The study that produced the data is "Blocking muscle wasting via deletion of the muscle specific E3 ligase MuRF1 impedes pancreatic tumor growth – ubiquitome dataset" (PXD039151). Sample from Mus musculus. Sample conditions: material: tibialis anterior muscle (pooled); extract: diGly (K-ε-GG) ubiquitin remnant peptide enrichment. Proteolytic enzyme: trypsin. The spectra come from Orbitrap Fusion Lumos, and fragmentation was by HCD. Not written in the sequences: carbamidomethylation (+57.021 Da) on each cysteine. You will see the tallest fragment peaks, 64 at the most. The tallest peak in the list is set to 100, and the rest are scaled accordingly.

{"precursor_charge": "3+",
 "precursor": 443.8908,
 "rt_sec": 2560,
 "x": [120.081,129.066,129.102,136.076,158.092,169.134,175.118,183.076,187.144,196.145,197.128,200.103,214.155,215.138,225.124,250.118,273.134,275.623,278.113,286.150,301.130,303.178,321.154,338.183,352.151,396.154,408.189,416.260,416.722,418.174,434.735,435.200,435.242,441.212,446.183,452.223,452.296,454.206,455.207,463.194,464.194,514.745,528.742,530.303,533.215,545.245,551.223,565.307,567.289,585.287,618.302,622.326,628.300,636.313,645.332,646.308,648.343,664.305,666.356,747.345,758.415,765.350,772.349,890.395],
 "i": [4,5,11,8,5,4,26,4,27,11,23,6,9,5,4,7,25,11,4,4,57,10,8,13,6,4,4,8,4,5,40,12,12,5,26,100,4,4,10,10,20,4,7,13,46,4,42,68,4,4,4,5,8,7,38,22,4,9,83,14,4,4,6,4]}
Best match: HYYSITINYR
Conf.: near certain, 99%
Chemical formula: C62H88N16O17 | Share of listed intensity explained: 69% | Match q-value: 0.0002 | From protein: 26S proteasome non-ATPase regulatory subunit 14 (Psmd14, O35593) | Residues: 199-208
Interpreted peaks: y1+ (175.118) | y2+ (338.183) | y3+ (452.223) | y4+ (565.307) | y5+ (666.356) | b2+ (301.130) | b3+ (464.194) | b4+ (551.223) | b5+ (664.305) | b6+ (765.350) | y1-NH3+ (158.092) | y2-NH3+ (321.154) | y3-NH3+ (435.200) | y5-H2O+ (648.343) | b3-H2O+ (446.183) | b4-H2O+ (533.215) | b5-H2O+ (646.308) | b6-H2O+ (747.345) | a2+ (273.134) | a5+ (636.313) | internal IT-CO (187.144) | internal IT-H2O (197.128) | internal IT (215.138) | internal NY-CO (250.118) | internal NY (278.113) | immonium Y (136.076)